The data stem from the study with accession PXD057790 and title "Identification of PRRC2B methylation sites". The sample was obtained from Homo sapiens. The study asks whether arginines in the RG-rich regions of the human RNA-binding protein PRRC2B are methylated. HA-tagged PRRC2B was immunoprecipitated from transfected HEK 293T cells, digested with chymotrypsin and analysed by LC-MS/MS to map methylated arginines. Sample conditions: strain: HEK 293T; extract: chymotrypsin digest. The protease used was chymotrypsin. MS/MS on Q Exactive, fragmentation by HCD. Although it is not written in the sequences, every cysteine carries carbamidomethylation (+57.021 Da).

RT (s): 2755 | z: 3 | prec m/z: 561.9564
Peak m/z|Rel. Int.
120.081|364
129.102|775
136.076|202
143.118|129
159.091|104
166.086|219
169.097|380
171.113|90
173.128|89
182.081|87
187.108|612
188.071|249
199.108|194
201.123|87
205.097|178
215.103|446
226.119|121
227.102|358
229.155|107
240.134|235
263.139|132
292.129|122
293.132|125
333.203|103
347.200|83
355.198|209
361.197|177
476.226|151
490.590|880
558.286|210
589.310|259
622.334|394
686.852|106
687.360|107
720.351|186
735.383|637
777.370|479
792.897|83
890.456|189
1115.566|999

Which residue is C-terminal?
Tryptophan (W).

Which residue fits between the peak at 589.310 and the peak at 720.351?
The residue mass of methionine (M) is 131.040, which matches the gap of 131.041.

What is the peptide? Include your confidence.
VDPEKPQLGMIDRW - 0.99

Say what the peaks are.
y9 1115.566
y12(3+) 490.590
y12(2+) 735.383
a2 187.108
y6 777.370
b2 215.103
y10(2+) 622.334
internal PE 227.102
y4 589.310
y9(2+) 558.286
internal PEK 355.198
internal PE-CO 199.108
y7 890.456
y5 720.351
y1 205.097
y2 361.197
y3 476.226
internal LG-CO 143.118
internal PQ 226.119
y11(2+) 686.852
Imm-W 159.091
internal LG 171.113
y13(2+) 792.897